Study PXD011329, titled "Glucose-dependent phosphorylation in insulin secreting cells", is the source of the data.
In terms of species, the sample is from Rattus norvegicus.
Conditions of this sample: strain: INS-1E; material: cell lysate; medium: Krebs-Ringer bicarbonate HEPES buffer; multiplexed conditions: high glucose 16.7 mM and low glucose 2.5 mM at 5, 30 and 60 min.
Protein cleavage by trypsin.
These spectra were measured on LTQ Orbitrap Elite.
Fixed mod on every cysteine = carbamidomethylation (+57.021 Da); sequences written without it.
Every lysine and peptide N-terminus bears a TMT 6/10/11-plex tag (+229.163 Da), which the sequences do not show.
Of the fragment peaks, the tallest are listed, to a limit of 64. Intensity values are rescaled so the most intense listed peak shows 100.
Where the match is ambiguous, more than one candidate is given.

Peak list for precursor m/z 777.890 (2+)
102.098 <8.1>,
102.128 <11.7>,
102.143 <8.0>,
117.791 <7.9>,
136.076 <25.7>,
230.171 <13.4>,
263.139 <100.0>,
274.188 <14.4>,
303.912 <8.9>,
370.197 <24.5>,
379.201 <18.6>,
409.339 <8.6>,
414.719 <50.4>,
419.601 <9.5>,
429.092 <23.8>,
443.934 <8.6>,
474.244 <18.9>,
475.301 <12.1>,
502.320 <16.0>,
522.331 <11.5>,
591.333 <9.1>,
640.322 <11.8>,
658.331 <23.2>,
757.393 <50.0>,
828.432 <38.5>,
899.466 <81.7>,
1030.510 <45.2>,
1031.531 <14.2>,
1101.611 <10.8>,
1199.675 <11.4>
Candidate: DEPSVAAMVYPF
Est. probability: 0.99
Modified residues: only the fixed ones | Matched intensity: 59% | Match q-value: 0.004 | From protein: ATP-citrate synthase (Acly, P16638) | Residues: 521-532 | Organism: Rattus norvegicus | Precursor neutral mass: 1553.765 Da | Specificity: one end was not made by the enzyme
Labelled peaks: 263.14: y2; 899.47: b7; 757.39: b5; 1030.51: b8; 828.43: b6; 136.08: immonium Y; 658.33: b4; 474.24: b2; 230.17: cleaved tag; 640.32: b4-18